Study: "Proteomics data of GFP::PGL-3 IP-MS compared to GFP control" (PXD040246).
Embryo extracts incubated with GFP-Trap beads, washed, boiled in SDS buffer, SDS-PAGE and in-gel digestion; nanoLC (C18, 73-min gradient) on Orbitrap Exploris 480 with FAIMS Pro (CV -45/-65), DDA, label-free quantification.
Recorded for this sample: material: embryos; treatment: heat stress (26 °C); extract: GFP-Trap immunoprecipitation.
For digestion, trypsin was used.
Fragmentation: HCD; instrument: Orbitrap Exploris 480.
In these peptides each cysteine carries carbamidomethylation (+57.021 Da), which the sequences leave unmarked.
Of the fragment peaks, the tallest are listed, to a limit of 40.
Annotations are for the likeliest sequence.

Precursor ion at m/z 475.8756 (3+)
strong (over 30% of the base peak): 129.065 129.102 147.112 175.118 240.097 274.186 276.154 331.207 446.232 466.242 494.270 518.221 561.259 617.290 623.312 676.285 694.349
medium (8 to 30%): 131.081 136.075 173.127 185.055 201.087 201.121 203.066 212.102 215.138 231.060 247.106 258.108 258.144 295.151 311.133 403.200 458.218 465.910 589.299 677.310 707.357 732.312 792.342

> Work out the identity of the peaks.
136.075 immonium Y; 175.118 y1; 274.186 y2; 331.207 y3; 446.232 y4; 518.221 b4-H2O; 561.259 y5; 617.290 b5-H2O; 676.285 y6; 732.312 b6-H2O

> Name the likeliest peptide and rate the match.
EYKDVDDDDGVR
Match confidence: very high, 99%

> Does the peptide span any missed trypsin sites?
missed=1; after K3.

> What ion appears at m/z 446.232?
m/z 446.232 is due to y4, that is, the last 4 residues (DGVR), charge 1+.